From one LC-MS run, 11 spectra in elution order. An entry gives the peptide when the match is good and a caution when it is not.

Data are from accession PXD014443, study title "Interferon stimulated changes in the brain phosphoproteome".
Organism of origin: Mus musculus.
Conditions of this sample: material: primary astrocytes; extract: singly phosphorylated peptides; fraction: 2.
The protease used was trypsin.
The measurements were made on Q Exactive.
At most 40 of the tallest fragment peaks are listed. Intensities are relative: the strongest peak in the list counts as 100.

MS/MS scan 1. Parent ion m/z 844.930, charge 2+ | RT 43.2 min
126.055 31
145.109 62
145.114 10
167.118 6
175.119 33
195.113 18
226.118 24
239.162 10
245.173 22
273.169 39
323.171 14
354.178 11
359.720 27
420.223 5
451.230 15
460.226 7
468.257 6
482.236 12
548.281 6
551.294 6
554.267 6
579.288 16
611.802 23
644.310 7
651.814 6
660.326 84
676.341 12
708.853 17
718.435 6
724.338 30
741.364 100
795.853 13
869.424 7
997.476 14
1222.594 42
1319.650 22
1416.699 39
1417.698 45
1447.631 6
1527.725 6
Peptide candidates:
#1 [+144.1021]-QPPPQQQPPSGNNR (prob. 99%)
Modified residues: an iTRAQ 4-plex tag on the N-terminus | Formula: C68[13C]3H113N24[15N]O23 | Bond coverage: 9 of 13 | Order not shown by the fragments: P4-Q5, P9-S10, G11-N13
Fragment ions:
ion	m/z
y1	175.12
y4	460.23
y6	644.31
y7	741.36
y8	869.42
y9	997.48
y11	1222.59
y11^2	611.80
y12	1319.65
y12^2	660.33
y13	1416.70
y13^2	708.85
b1	273.17
y7-NH3	724.34
y10-H2O^2	554.27
y12-NH3^2	651.81
a1	245.17
internal PP-CO	167.12
internal PP	195.11
internal PQ	226.12
internal PPQ	323.17
internal PQQ	354.18
internal PPPQ	420.22
internal PPQQ	451.23
internal PQQQ	482.24
internal PPPQQ	548.28
internal PPQQQ	579.29
internal PPPQQQ	676.34
cleaved tag	145.11
y13 13C	1417.70

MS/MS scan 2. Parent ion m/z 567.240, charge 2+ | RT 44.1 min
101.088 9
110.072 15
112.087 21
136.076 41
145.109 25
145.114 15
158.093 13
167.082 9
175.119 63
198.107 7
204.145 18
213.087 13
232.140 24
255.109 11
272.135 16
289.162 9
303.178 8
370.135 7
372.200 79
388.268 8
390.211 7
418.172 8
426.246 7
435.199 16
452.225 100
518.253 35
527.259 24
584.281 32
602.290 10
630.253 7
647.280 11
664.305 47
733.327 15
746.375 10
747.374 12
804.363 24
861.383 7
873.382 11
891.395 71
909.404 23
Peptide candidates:
#1 [+144.1021]-SAS[+79.9663]PDYNR (prob. 99%)
Modified residues: an iTRAQ 4-plex tag on the N-terminus and phosphorylation on S3 | Formula: C41[13C]3H69N13[15N]O19P | Bond coverage: 6 of 7 | Order not shown by the fragments: P4-D5
Fragment ions:
ion	m/z
y1	175.12
y2	289.16
y3	452.23
y5	664.31
b1	232.14
b2	303.18
y1-NH3	158.09
y2-NH3	272.14
y3-NH3	435.20
y5-NH3	647.28
y6-H3PO4	733.33
y7-H3PO4	804.36
b3-H3PO4	372.20
b5-H3PO4	584.28
b7-H3PO4	861.38
a1	204.15
precursor-H3PO4^2	518.25
internal PD	213.09
Imm-R-NH3	112.09
Imm-Y	136.08
cleaved tag	145.11

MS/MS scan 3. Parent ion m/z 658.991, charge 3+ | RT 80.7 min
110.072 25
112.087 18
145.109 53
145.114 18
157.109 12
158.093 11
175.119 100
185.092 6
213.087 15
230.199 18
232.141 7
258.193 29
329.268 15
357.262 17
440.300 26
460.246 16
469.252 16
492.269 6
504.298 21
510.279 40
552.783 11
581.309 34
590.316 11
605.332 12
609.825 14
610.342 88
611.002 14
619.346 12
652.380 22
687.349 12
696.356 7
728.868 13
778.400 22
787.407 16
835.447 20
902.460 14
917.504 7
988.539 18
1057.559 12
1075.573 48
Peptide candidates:
#1 [+144.1021]-IVM[+15.9949]PDLEPSRS[+79.9663]PTHR (prob. 90%)
#2 [+144.1021]-IVM[+15.9949]PDLEPS[+79.9663]RSPTHR (prob. 5%)
Modified residues: an iTRAQ 4-plex tag on the N-terminus, oxidation on M3 and phosphorylation on S11 | Formula: C78[13C]3H136N24[15N]O28PS | Bond coverage: 5 of 14 | Order not shown by the fragments: P4-S11, P12-H14
Fragment ions, assuming the first:
ion	m/z
y1	175.12
y4	510.28
b1	258.19
b2	357.26
b3	504.30
y1-H2O	157.11
y1-NH3	158.09
y4-H2O	492.27
y8-H3PO4^2	460.25
y10-H3PO4^2	581.31
y12-H3PO4^2	687.35
b3-CH4SO	440.30
b5-CH4SO	652.38
a1	230.20
a2	329.27
Imm-H	110.07
Imm-R-NH3	112.09
cleaved tag	145.11

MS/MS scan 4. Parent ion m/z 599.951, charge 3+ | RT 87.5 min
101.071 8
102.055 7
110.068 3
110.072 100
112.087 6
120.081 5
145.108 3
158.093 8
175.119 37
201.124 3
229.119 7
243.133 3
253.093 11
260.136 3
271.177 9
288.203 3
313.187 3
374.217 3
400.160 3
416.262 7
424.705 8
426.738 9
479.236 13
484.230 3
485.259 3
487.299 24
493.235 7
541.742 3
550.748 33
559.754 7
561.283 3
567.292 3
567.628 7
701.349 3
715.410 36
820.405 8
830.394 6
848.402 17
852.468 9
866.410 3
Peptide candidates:
#1 [+144.1021]-DRS[+79.9663]FSEHDLAQLR (prob. 90%)
#2 [+144.1021]-DRSFS[+79.9663]EHDLAQLR (prob. 5%)
Modified residues: an iTRAQ 4-plex tag on the N-terminus and phosphorylation on S3 | Formula: C70[13C]3H117N23[15N]O27P | Bond coverage: 7 of 12 | Order not shown by the fragments: R2-E6, D8-L9
Fragment ions, assuming the first:
ion	m/z
y1	175.12
y2	288.20
y3	416.26
y4	487.30
y6	715.41
y7	852.47
y7^2	426.74
b1	260.14
y1-NH3	158.09
y2-NH3	271.18
b3-H3PO4	485.26
b3-H3PO4^2	243.13
b6-H3PO4	848.40
b6-H3PO4^2	424.71
b7-H3PO4^2	493.24
b8-H3PO4^2	550.75
precursor-H3PO4^3	567.29
internal DL-CO	201.12
internal DL	229.12
internal HD	253.09
internal LAQ	313.19
Imm-Q	101.07
Imm-E	102.06
Imm-H	110.07
Imm-R-NH3	112.09
Imm-F	120.08
cleaved tag	145.11

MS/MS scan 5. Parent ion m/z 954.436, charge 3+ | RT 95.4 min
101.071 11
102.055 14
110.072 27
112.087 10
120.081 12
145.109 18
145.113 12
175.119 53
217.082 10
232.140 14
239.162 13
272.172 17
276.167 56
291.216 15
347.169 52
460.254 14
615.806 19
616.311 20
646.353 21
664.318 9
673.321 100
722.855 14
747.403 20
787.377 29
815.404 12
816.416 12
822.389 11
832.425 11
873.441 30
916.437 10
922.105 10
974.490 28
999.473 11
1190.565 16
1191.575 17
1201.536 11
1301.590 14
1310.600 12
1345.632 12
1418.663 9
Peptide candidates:
#1 [+144.1021]-SDISERPSVDDVESETGS[+79.9663]TGALETR (prob. 90%)
#2 [+144.1021]-SDISERPSVDDVESETGST[+79.9663]GALETR (prob. 5%)
Modified residues: an iTRAQ 4-plex tag on the N-terminus and phosphorylation on S18 | Formula: C109[13C]3H186N32[15N]O52P | Bond coverage: 12 of 24 | Order not shown by the fragments: S4-R6, P7-D10, S14-S18, G20-E23
Fragment ions, assuming the first:
ion	m/z
y1	175.12
y2	276.17
y6	646.35
y7	747.40
y22^2	1201.54
b1	232.14
b2	347.17
b3	460.25
b6	832.43
b10^2	615.81
b11	1345.63
b11^2	673.32
b12^2	722.86
b13^2	787.38
y8-H3PO4	816.42
y9-H3PO4	873.44
y10-H3PO4	974.49
y12-H3PO4	1190.57
y14-H3PO4	1418.66
b6-NH3	815.40
b11-H2O^2	664.32
b14-NH3^2	822.39
internal SE	217.08
Imm-E	102.06
Imm-R-NH3	112.09
cleaved tag	145.11
b10^2 13C	616.31
y12-H3PO4 13C	1191.58

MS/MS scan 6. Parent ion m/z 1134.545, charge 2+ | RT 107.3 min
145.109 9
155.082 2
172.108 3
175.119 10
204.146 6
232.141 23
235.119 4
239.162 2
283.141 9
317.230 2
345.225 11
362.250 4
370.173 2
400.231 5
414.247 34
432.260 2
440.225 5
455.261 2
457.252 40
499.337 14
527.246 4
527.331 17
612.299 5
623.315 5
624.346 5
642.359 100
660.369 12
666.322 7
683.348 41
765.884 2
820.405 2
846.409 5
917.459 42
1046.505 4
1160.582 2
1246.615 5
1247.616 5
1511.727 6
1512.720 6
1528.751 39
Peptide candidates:
#1 [+144.1021]-SLS[+79.9663]LDPGQSLEPHPEGPQR (prob. 99%)
Modified residues: an iTRAQ 4-plex tag on the N-terminus and phosphorylation on S3 | Formula: C91[13C]3H151N27[15N]O35P | Bond coverage: 11 of 18 | Order not shown by the fragments: S3-D5, P6-Q8, S9-L10, P14-E15, P17-Q18
Fragment ions:
ion	m/z
y1	175.12
y3	400.23
y4	457.25
y6	683.35
y7	820.41
y8	917.46
y9	1046.51
y11	1246.62
y14	1528.75
b1	232.14
b2	345.23
y4-NH3	440.23
y6-NH3	666.32
y14-NH3	1511.73
b3-H3PO4	414.25
b4-H3PO4	527.33
b5-H3PO4	642.36
a1	204.15
a2	317.23
internal PG	155.08
internal PH	235.12
internal PGQ	283.14
internal PGQS	370.17
internal PGQSLE	612.30
cleaved tag	145.11
y11 13C	1247.62
y14-NH3 13C	1512.72

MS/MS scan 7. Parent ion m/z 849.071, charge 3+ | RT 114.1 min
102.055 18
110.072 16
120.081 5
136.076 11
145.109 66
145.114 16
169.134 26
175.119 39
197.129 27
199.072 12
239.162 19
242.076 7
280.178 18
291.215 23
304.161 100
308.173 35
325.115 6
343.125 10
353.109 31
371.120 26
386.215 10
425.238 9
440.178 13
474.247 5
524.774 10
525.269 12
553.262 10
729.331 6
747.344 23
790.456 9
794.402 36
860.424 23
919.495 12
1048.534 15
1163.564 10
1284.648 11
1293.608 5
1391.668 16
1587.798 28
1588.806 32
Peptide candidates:
#1 [+144.1021]-YPSGS[+79.9663]EIPVVEDEEK[+144.1021]VDER (prob. 50%)
#2 [+144.1021]-YPS[+79.9663]GSEIPVVEDEEK[+144.1021]VDER (prob. 45%)
Fragment ions, assuming the first:
ion	m/z
y1	175.12
y2	304.16
y5	790.46
y6	919.50
y7	1048.53
y7^2	524.77
y8	1163.56
y10	1391.67
y12	1587.80
y12^2	794.40
b1	308.17
b3-H2O	474.25
b6-H3PO4	747.34
b7-H3PO4	860.42
b11-H3PO4	1284.65
a1	280.18
internal PV-CO	169.13
internal PV	197.13
internal PVVE	425.24
Imm-E	102.06
Imm-Y	136.08
cleaved tag	145.11
y12 13C	1588.81

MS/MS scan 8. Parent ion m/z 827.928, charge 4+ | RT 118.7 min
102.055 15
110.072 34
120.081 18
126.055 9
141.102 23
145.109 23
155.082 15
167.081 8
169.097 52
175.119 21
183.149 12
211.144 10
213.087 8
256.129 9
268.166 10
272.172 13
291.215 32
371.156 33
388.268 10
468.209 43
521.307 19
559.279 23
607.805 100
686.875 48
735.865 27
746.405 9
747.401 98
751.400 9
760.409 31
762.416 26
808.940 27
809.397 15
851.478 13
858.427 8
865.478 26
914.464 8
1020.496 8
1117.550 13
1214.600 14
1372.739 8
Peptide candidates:
#1 [+144.1021]-NK[+144.1021]LTRES[+79.9663]GTDFPIPAVPPGTDPETEK[+144.1021] (prob. 45%)
#2 [+144.1021]-NK[+144.1021]LT[+79.9663]RESGTDFPIPAVPPGTDPETEK[+144.1021] (prob. 20%)
#3 [+144.1021]-NK[+144.1021]LTRESGT[+79.9663]DFPIPAVPPGTDPETEK[+144.1021] (prob. 20%)
Fragment ions, assuming the first:
ion	m/z
y1	291.22
y3	521.31
y5	747.40
y8	1020.50
y9	1117.55
y9^2	559.28
y10	1214.60
y10^2	607.81
b10^2	735.87
b11^2	809.40
b13^2	914.46
b10-H3PO4	1372.74
b10-H3PO4^2	686.88
b11-H3PO4^2	760.41
b12-H3PO4^2	808.94
b13-H3PO4^2	865.48
internal PA-CO	141.10
internal PG	155.08
internal PA	169.10
internal PI-CO	183.15
internal PI	211.14
internal DP	213.09
internal PGT	256.13
internal PAV	268.17
internal PGTD	371.16
internal PPGTD	468.21
Imm-E	102.06
Imm-F	120.08
cleaved tag	145.11

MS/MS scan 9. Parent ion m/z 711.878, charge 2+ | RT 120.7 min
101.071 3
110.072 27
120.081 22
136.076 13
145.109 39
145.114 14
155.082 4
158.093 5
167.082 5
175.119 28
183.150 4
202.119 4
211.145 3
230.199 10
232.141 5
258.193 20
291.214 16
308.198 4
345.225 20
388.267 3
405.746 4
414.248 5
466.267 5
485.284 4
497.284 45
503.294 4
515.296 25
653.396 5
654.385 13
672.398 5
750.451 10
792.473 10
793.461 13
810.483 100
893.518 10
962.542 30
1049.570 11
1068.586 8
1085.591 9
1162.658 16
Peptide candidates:
#1 [+144.1021]-LSST[+79.9663]PPLSALGR (prob. 80%)
#2 [+144.1021]-LSS[+79.9663]TPPLSALGR (prob. 15%)
Fragment ions, assuming the first:
ion	m/z
y1	175.12
y2	232.14
y5	503.29
y8	810.48
y8^2	405.75
b1	258.19
b2	345.23
y1-NH3	158.09
y5-H2O	485.28
y8-H2O	792.47
y8-NH3	793.46
y9-H3PO4	893.52
b3-H2O	414.25
b4-H3PO4	515.30
a1	230.20
internal PL-CO	183.15
internal PL	211.15
internal PPL	308.20
internal PPLSA	466.27
cleaved tag	145.11

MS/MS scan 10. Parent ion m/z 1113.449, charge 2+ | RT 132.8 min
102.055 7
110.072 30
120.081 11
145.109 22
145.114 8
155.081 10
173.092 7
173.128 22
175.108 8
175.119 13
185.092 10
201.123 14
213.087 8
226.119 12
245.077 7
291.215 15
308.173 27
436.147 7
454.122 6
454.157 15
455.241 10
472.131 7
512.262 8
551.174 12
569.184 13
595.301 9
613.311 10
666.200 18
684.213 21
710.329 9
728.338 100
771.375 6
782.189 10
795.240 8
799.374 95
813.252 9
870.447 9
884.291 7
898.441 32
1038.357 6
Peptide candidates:
#1 [+144.1021]-YFGTDAVPDGS[+79.9663]DDDEAATVG (prob. 65%)
#2 [+144.1021]-YFGTDAVPDGSDDDEAAT[+79.9663]VG (prob. 25%)
Fragment ions, assuming the first:
ion	m/z
y2	175.11
b1	308.17
b2	455.24
b3	512.26
b4	613.31
b5	728.34
b6	799.37
b7	898.44
b4-H2O	595.30
b5-H2O	710.33
a6	771.38
a7	870.45
internal AT-H2O	155.08
internal AT	173.09
internal TV-CO	173.13
internal PD-CO	185.09
internal TV	201.12
internal PD	213.09
internal DE	245.08
Imm-E	102.06
Imm-F	120.08
cleaved tag	145.11

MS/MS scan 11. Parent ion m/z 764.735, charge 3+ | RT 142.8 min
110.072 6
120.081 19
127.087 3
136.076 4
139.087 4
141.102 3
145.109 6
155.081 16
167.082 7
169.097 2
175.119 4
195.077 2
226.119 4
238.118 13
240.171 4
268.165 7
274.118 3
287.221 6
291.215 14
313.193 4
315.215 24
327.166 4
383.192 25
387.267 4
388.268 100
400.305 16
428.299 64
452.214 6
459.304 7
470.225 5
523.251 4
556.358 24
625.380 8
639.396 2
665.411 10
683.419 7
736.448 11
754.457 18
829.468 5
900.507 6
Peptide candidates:
#1 [+144.1021]-GLLPGTAPGLDSAAGFS[+79.9663]PAPK[+144.1021] (prob. 99%)
Modified residues: an iTRAQ 4-plex tag on the N-terminus, phosphorylation on S17 and an iTRAQ 4-plex tag on K21 | Formula: C95[13C]6H163N24[15N]2O32P | Bond coverage: 8 of 20 | Order not shown by the fragments: G1-L2, P4-T6, P8-S17
Fragment ions:
ion	m/z
y1	291.22
y2	388.27
y3	459.30
y4	556.36
b2	315.22
b3	428.30
b6	683.42
b7	754.46
y5-H3PO4	625.38
y5-H3PO4^2	313.19
y7-H3PO4	829.47
y8-H3PO4	900.51
b6-H2O	665.41
b7-H2O	736.45
a2	287.22
a3	400.31
internal PG-CO	127.09
internal AP-CO	141.10
internal PG	155.08
internal AP	169.10
internal APG	226.12
internal LPG	268.17
internal PGTA	327.17
internal PGLD	383.19
internal PGLDS	470.23
Imm-F	120.08
cleaved tag	145.11